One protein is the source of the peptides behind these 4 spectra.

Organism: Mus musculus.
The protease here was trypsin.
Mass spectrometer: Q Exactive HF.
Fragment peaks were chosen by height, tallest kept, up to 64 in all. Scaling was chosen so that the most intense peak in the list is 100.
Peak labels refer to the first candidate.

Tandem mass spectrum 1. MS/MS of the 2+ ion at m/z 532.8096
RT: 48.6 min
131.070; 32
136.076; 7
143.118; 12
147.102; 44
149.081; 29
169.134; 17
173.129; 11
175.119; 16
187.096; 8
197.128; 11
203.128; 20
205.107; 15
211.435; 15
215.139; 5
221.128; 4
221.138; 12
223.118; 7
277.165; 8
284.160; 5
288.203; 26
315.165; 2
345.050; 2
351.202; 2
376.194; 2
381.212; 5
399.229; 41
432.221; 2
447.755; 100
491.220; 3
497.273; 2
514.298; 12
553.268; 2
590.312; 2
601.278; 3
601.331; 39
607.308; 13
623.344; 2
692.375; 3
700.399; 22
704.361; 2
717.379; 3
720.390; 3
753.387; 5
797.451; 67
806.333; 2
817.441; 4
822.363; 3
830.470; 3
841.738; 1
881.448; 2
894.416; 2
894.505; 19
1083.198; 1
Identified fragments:
y1: 175.119
y2: 288.203
y4: 514.298
y5: 601.331
y6: 700.399
y7: 797.451
y7++: 399.229
y8: 894.505
y8++: 447.755
y4-NH3: 497.273
a2: 143.118
VP-CO internal: 169.134
VP internal: 197.128
PVS internal: 284.160
PPVS internal: 381.212
PPVSPE internal: 607.308
PVSPEL internal: 623.344
Best match: AVPPVSPELR (very high)

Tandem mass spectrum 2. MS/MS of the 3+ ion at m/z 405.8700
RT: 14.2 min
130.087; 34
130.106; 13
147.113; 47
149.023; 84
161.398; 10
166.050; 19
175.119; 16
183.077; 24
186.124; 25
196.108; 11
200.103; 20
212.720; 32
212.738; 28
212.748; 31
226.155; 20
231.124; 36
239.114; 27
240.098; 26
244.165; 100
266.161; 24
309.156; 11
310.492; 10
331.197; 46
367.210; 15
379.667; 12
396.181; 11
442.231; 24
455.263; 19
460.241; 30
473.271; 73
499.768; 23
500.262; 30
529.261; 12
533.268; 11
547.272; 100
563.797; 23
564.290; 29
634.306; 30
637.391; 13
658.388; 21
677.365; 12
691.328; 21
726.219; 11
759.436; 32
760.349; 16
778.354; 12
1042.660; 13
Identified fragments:
y1: 147.113
y2: 244.165
y3: 331.197
y4: 460.241
y5: 547.272
y6: 634.306
y7: 691.328
y8: 778.354
b2: 266.161
b3: 367.210
y1-NH3: 130.087
y2-H2O: 226.155
y4-H2O: 442.231
y5-H2O: 529.261
y8-H2O: 760.349
b6-H2O: 564.290
HT internal: 239.114
Best match: KHTASGSSESPK (very high)

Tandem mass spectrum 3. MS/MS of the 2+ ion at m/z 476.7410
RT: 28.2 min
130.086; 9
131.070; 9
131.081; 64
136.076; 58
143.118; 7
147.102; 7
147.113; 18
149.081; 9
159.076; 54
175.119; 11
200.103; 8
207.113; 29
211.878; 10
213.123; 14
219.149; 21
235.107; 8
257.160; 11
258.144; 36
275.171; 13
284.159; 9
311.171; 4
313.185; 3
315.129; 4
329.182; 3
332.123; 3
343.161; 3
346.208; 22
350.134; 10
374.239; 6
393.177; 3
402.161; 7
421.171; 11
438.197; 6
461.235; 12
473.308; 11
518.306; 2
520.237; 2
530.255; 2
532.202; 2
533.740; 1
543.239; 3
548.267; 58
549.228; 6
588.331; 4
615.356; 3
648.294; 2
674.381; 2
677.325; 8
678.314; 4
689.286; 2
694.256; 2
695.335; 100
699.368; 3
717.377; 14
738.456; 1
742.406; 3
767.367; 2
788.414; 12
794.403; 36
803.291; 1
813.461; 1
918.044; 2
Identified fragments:
y1: 147.113
y2: 275.171
y3: 346.208
y4: 461.235
y5: 548.267
y6: 695.335
y7: 794.403
b2: 159.076
b3: 258.144
b7: 678.314
y1-NH3: 130.086
y2-H2O: 257.160
y3-NH3: 329.182
y5-H2O: 530.255
y6-H2O: 677.325
a2: 131.081
AQ internal: 200.103
FS-CO internal: 207.113
FS internal: 235.107
DAQ internal: 315.129
FSD-H2O internal: 332.123
FSD internal: 350.134
SDAQ internal: 402.161
FSDA internal: 421.171
Best match: SAVFSDAQK (very high)

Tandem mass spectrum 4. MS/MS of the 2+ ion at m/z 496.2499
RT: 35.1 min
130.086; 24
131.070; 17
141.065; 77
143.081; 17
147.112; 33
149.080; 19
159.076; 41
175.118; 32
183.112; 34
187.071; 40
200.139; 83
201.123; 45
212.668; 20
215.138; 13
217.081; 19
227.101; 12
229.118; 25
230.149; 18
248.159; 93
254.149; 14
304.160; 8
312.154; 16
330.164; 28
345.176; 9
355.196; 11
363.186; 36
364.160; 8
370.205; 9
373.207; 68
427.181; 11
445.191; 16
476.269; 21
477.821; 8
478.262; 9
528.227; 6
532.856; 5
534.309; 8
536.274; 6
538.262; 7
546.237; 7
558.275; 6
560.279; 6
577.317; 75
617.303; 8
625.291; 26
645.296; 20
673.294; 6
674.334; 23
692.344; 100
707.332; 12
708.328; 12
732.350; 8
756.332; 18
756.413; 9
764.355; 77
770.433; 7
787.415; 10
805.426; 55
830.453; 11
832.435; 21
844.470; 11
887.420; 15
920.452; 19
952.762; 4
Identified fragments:
y1: 147.112
y2: 248.159
y3: 363.186
y4: 476.269
y5: 577.317
y6: 692.344
y7: 805.426
y8: 920.452
b2: 187.071
y1-NH3: 130.086
y2-H2O: 230.149
y3-H2O: 345.176
y6-H2O: 674.334
y7-H2O: 787.415
a2: 159.076
LDT-H2O internal: 312.154
LDT internal: 330.164
DLDT internal: 445.191
Best match: ADLDTLDTK (very high)

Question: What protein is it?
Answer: Chromosome alignment-maintaining phosphoprotein 1 (Champ1, Q8K327).

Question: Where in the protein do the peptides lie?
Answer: AVPPVSPELR (400-409), KHTASGSSESPK (488-499), SAVFSDAQK (556-564), ADLDTLDTK (629-637).

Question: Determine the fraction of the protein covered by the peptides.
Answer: Together they cover 40 out of 802 residues (5%).